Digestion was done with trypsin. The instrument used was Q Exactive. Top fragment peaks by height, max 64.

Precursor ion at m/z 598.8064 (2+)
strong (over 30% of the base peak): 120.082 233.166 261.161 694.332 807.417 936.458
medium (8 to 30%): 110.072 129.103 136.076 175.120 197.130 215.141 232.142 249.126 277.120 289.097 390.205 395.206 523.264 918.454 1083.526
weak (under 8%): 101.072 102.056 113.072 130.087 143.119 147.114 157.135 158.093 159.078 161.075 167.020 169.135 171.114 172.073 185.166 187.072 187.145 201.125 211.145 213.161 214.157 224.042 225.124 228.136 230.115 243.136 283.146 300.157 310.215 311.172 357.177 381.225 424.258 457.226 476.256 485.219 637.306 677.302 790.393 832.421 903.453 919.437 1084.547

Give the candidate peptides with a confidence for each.
LFELGNQYGR (prob. 99%)

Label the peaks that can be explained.
| m/z | ion |
|---|---|
| 175.12 | y1+ |
| 232.14 | y2+ |
| 395.21 | y3+ |
| 523.26 | y4+ |
| 637.31 | y5+ |
| 694.33 | y6+ |
| 807.42 | y7+ |
| 936.46 | y8+ |
| 1083.53 | y9+ |
| 261.16 | b2+ |
| 390.21 | b3+ |
| 158.09 | y1-NH3+ |
| 677.30 | y6-NH3+ |
| 790.39 | y7-NH3+ |
| 918.45 | y8-H2O+ |
| 919.44 | y8-NH3+ |
| 233.17 | a2+ |
| 143.12 | LG-CO internal |
| 171.11 | LG internal |
| 172.07 | GN internal |
| 215.14 | EL-CO internal |
| 225.12 | EL-H2O internal |
| 243.14 | EL internal |
| 249.13 | FE-CO internal |
| 277.12 | FE internal |
| 300.16 | ELG internal |
| 101.07 | Q immonium |
| 102.06 | E immonium |
| 120.08 | F immonium |
| 136.08 | Y immonium |